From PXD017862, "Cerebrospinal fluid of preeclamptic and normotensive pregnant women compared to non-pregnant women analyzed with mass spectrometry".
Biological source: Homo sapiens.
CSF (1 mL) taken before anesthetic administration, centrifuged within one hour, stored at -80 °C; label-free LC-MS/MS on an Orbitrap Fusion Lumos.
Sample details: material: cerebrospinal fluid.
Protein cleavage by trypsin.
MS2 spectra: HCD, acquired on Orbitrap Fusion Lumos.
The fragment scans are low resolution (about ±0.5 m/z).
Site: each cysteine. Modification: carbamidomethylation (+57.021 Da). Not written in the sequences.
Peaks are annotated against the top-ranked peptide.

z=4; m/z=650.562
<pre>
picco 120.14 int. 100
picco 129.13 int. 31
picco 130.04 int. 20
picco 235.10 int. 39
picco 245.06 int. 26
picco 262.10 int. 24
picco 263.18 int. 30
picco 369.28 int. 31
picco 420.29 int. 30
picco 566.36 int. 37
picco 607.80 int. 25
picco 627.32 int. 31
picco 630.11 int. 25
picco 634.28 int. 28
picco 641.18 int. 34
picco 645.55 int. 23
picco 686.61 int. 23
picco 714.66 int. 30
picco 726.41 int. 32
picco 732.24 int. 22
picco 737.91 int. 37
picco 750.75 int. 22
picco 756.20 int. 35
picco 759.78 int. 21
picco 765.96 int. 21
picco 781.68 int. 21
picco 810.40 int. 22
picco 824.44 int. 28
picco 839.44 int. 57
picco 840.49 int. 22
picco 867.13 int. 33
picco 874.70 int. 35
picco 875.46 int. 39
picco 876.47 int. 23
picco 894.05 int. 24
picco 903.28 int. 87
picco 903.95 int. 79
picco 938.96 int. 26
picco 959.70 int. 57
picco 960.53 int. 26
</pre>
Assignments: 120.14 = imm(F), 245.06 = b_2-NH3, 262.10 = b_2, 369.28 = y_3, 420.29 = y_7++ or b_4, 627.32 = y_5, 726.41 = y_6, 737.91 = y_12++, 839.44 = y_7, 840.49 = y_7 M+1, 874.70 = y_15++, 894.05 = y_16-H2O++, 903.28 = y_16++, 959.70 = y_17++
Top candidate: CTASN(+0.98)FLGTATHDFHVIVEEPPR (confidence 50%); else another sequence or form (confidence 50%)